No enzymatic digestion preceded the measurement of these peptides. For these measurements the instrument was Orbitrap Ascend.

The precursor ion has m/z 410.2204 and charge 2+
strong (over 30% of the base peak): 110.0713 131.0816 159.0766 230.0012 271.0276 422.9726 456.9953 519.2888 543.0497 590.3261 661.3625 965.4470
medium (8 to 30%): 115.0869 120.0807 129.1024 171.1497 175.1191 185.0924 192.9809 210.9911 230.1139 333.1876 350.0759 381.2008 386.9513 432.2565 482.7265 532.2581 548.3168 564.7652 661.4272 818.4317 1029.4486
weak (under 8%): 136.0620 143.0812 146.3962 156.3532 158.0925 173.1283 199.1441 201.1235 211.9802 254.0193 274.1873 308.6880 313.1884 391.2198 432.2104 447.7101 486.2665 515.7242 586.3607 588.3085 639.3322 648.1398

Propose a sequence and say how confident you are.
SAAASVASR
Match confidence: very high, 99%

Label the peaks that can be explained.
661.3625  y7
519.2888  y5
131.0816  a2
590.3261  y6
159.0766  b2
175.1191  y1
333.1876  y3
230.1139  b3
432.2565  y4
158.0925  y1-NH3

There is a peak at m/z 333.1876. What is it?
Ion y3 is the peak at m/z 333.1876: the last 3 residues (ASR), charge 1+.